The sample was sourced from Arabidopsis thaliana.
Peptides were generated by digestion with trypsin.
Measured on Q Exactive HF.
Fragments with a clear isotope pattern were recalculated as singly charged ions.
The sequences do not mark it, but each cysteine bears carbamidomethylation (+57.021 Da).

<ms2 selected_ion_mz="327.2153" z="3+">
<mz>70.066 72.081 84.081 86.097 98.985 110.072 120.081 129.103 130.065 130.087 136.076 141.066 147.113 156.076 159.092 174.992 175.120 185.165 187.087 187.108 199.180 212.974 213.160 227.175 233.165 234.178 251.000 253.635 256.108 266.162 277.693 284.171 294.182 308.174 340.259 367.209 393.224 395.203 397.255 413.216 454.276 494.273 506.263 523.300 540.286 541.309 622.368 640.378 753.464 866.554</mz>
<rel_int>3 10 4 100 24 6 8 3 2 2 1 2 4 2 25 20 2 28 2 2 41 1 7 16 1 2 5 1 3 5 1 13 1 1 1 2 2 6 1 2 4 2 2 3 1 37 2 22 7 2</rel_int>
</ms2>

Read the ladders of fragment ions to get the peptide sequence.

Precursor m/z = 327.2153, charge = 3+, neutral mass = 978.624 Da.

y ions: C-terminus first, starting mass water plus a proton (19.018):
y1 147.113: +128.095 = K
y2 284.171: +137.058 = H
y3 397.255: +113.084 = L/I
y4 454.276: +57.021 = G
y5 541.309: +87.033 = S
y6 640.378: +99.069 = V
y7 753.464: +113.086 = L/I
End of the y ladder to MH+: 226.17 = possibly L/I + L/I

b series, N-terminal end first, starting from the mass of a proton (1.007):
b2 227.175: +226.168 = possibly L/I + L/I
b3 340.259: +113.084 = L/I

Together the steps give <226.168>LVSGLHK, with each open stretch written as its mass. Mass does not tell L from I, so L stands for either.

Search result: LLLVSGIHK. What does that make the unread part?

The gap of 226.168 is LL, calculated 226.168.
The whole peptide comes to 978.623 Da, against 978.624 measured.

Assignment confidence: 0.99
Identified fragments: 147.113 -> y(1), 284.171 -> y(2), 397.255 -> y(3), 454.276 -> y(4), 541.309 -> y(5), 640.378 -> y(6), 753.464 -> y(7), 227.175 -> b(2), 340.259 -> b(3), 129.103 -> y(1)-18, 130.087 -> y(1)-17, 266.162 -> y(2)-18, 523.300 -> y(5)-18, 622.368 -> y(6)-18, 199.180 -> a(2), 185.165 -> internal LV-28, 187.108 -> internal VS, 213.160 -> internal LV, 308.174 -> internal GIH, 395.203 -> internal SGIH, 72.081 -> imm. V, 84.081 -> imm. K-17, 86.097 -> imm. L/I, 110.072 -> imm. H